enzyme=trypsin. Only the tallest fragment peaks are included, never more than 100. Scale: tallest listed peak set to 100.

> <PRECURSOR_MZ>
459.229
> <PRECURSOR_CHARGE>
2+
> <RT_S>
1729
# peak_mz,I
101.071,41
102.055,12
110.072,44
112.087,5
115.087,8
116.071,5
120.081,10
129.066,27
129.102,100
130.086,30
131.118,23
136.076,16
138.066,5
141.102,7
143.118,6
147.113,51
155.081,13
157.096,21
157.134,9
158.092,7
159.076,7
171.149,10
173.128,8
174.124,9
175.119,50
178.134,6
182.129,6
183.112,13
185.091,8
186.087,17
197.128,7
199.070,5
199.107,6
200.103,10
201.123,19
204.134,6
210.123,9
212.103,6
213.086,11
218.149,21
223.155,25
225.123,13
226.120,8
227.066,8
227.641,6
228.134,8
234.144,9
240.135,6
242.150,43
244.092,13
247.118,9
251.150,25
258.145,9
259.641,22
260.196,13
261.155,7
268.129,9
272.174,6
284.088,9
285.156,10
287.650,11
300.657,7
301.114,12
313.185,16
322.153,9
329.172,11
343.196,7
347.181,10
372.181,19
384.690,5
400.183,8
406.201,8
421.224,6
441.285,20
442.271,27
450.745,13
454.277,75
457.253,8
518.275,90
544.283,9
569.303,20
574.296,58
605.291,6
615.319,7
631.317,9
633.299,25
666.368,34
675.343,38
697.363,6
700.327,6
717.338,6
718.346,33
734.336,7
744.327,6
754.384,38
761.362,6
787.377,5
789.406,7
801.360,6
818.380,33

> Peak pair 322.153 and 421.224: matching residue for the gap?
They sit 99.071 apart, and that matches valine (V) (residue mass 99.068).

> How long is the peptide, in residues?
It has 8 residues.

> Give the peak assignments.
y1 at 175.119, y2 at 322.153, y3 at 421.224, y4 at 518.275, y4++ at 259.641, y5 at 633.299, y6 at 761.362, y7 at 818.380, b2 at 157.096, b3 at 285.156, b4 at 400.183, y1-NH3 at 158.092, y4-CH4SO at 454.277, y4-CH4SO++ at 227.641, y5-CH4SO at 569.303, y6-CH4SO at 697.363, y6-NH3 at 744.327, y6-H2O++ at 372.181, y7-CH4SO at 754.384, y7-NH3 at 801.360, b3-NH3 at 268.129, a2 at 129.102, int GQD at 301.114, imm. Q at 101.071, imm. R-NH3 at 112.087

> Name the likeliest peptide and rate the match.
1. VGQDPVM(+15.99)R	very high